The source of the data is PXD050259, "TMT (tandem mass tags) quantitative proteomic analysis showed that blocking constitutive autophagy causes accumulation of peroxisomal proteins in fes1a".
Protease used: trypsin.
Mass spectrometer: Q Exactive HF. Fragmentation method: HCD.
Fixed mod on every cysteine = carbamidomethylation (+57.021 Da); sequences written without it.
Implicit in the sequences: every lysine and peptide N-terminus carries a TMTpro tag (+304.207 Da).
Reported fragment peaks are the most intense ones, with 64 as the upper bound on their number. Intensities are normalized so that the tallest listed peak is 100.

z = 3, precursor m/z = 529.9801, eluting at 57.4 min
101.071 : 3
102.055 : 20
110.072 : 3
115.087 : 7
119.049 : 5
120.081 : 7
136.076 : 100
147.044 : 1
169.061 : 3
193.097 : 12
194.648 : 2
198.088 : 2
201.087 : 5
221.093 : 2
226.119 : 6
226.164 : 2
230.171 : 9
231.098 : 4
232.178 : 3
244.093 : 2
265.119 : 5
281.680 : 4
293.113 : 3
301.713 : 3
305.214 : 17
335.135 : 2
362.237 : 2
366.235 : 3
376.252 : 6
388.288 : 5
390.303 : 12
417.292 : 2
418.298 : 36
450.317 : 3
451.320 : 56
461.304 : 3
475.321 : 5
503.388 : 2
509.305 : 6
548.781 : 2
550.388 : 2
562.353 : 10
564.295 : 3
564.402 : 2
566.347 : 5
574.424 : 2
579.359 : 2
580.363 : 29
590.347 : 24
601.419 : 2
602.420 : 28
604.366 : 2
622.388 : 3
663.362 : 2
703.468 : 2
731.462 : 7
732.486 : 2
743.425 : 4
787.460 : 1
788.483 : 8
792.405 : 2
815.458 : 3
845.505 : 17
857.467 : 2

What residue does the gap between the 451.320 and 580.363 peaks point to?
The spacing comes out at 129.043. That corresponds to glutamate (E), residue mass 129.043.

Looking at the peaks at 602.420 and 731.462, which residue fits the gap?
The gap is 129.042, which matches glutamate (E), residue mass 129.043.

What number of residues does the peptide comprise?
9 residues.

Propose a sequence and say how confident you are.
ILAEGGYEK - almost certain

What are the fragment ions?
102.055 -> immonium E, 136.076 -> immonium Y, 193.097 -> internal GY-CO, 201.087 -> internal AE, 221.093 -> internal GY, 226.164 -> y1++, 244.093 -> internal EGG, 265.119 -> internal YE-CO, 281.680 -> y2-H2O++, 293.113 -> internal YE, 305.214 -> whole tag, 390.303 -> a1, 418.298 -> b1, 451.320 -> y1, 503.388 -> a2, 562.353 -> y2-H2O, 574.424 -> a3, 580.363 -> y2, 602.420 -> b3, 703.468 -> a4, 731.462 -> b4, 743.425 -> y3, 788.483 -> b5, 845.505 -> b6, 857.467 -> y5

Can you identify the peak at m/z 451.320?
Assignment for m/z 451.320: y1, i.e. the last residue (K), charge 1+.

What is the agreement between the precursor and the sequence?
Computed m/z 529.9794, giving +1.2 ppm error.